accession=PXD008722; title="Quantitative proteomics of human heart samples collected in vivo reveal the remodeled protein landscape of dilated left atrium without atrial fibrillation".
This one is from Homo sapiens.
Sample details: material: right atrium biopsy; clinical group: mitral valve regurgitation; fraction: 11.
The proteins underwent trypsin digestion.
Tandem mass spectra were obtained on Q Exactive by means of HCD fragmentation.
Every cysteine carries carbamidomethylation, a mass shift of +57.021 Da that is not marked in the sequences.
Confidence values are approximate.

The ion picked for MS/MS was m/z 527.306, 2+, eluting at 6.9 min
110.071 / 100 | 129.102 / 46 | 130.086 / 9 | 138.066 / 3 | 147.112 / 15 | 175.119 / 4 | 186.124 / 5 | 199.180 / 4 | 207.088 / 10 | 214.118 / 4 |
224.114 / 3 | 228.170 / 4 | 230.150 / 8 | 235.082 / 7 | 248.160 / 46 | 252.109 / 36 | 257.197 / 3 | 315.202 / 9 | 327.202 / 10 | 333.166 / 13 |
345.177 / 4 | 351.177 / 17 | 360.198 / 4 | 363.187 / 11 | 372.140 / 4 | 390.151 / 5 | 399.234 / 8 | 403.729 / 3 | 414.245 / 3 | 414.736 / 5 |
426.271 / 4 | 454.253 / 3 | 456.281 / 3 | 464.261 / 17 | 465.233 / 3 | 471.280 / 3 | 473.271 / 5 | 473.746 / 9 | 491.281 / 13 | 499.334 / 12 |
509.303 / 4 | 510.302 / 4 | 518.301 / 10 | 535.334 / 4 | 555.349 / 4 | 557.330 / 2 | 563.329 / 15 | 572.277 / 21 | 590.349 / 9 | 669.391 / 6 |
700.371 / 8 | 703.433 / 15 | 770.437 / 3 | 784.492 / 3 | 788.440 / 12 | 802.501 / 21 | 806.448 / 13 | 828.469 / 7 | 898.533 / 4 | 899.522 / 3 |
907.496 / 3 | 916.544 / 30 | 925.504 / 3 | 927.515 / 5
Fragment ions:
147.11 → y1
248.16 → y2
363.19 → y3
491.28 → y4
590.35 → y5
703.43 → y6
802.50 → y7
916.54 → y8
252.11 → b2
351.18 → b3
464.26 → b4
563.33 → b5
806.45 → b7
403.73 → b7++
907.50 → b8
454.25 → b8++
129.10 → y1-H2O
130.09 → y1-NH3
230.15 → y2-H2O
345.18 → y3-H2O
473.27 → y4-H2O
784.49 → y7-H2O
898.53 → y8-H2O
899.52 → y8-NH3
235.08 → b2-NH3
333.17 → b3-H2O
788.44 → b7-H2O
224.11 → a2
535.33 → a5
518.30 → precursor-H2O++
186.12 → NV-CO internal
214.12 → NV internal
228.17 → VK internal
327.20 → NVL internal
426.27 → NVLV internal
456.28 → LVKD internal
110.07 → imm H
Proposed peptide: HNVLVKDTK
Confidence: very high
Formula: C46H80N14O14
Monoisotopic mass: 1052.5978 Da
Intensity explained: 77%
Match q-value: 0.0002
From protein: Junctophilin-2 (JPH2, Q9BR39)
Residues: 343-351
Protein's organism: Homo sapiens
Order taken from the database: none